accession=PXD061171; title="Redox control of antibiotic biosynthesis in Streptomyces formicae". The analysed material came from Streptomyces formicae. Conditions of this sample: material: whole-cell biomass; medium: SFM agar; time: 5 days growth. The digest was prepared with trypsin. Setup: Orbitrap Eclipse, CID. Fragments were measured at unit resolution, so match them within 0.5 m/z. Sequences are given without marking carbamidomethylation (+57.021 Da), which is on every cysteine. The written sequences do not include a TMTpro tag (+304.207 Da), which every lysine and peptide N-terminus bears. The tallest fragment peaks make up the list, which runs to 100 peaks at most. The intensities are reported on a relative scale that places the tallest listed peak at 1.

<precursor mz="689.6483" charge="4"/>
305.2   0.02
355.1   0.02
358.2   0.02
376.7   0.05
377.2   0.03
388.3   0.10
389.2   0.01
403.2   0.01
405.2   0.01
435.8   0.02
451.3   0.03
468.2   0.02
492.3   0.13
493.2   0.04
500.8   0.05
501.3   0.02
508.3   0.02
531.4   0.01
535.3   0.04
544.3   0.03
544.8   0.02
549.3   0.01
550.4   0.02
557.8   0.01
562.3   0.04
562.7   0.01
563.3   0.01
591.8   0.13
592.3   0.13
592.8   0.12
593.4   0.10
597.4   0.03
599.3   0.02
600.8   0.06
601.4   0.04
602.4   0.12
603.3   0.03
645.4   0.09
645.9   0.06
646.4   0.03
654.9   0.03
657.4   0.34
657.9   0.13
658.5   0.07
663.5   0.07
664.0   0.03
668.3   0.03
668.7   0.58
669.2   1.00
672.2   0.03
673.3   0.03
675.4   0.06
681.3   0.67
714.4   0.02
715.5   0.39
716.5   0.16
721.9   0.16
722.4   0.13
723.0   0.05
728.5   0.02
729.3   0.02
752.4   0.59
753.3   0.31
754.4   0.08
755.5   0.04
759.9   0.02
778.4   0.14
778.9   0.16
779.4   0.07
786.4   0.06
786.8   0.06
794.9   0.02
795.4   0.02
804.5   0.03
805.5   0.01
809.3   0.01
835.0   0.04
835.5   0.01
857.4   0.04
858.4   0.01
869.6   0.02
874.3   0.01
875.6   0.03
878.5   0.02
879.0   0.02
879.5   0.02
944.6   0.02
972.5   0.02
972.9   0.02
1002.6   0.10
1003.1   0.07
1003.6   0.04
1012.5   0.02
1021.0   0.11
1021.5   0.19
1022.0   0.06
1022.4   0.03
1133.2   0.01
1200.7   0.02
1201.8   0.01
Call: LLAIPGMSLIEEKPYPGYR (prob. 90%) / ILAIPGMSLIEEKPYPGYR (prob. 5%)
The I/L forms fit the peaks equally well.
Elemental formula: C116[13C]14H209N25[15N]4O33S
Monoisotopic mass: 2754.5639 Da
Intensity explained: 43%
Precursor neutral mass: 2754.564 Da
Assignments (best match): 492.3 y4; 493.2 y4+i; 591.8 b9-H2O²⁺; 600.8 b9²⁺; 602.4 b3; 603.3 b3+i; 657.4 b10²⁺; 681.3 y15³⁺; 715.5 b4; 716.5 b4+i; 721.9 y9²⁺ or b11²⁺; 752.4 y6; 753.3 y6+i; 778.9 y10²⁺; 835.0 y11²⁺; 1002.6 b13²⁺; 1021.5 y15²⁺